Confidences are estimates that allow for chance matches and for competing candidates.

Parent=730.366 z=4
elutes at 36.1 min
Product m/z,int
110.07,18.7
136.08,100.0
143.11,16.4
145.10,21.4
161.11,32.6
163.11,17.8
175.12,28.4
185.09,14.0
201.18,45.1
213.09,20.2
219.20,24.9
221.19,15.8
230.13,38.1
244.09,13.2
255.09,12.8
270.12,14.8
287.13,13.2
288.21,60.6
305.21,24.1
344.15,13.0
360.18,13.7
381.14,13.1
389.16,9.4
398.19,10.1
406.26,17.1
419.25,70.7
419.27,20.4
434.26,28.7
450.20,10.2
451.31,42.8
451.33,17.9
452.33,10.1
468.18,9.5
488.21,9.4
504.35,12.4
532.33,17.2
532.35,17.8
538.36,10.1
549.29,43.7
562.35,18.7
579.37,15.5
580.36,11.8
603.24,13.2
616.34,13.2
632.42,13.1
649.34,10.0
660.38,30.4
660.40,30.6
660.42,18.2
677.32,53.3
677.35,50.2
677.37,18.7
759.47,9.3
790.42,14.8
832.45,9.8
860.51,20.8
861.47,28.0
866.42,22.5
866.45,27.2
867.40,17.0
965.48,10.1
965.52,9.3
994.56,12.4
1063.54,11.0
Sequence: [+304.2054]-EDQIAYEGPDFQDLDEGLQK[+304.2054]
Probability correct: 90%
Modified residues: an iTRAQ 8-plex tag on the N-terminus and an iTRAQ 8-plex tag on K20; Chemical formula: C114[13C]14H196N30[15N]2O45; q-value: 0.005; Stretches of unproven order: Y6-L18
Assignments: 136.08 = immonium Y; 305.21 = tag ion; 406.26 = a1; 434.26 = b1; 451.31 = y1; 488.21 = PDFQ internal; 549.29 = b2; 562.35 = y2-NH3; 579.37 = y2; 603.24 = PDFQD internal; 649.34 = a3; 677.35 = b3; 790.42 = b4; 860.51 = y5-H2O; 861.47 = b5

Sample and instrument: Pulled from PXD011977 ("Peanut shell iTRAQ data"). Sample organism: Arachis hypogaea. Conditions of this sample: run type: fraction series; material: shell; extract: high-pH reversed-phase peptide fraction; itraq channels: mixed treatment conditions. Proteins were proteolysed with trypsin. For these measurements the instrument was TripleTOF 5600.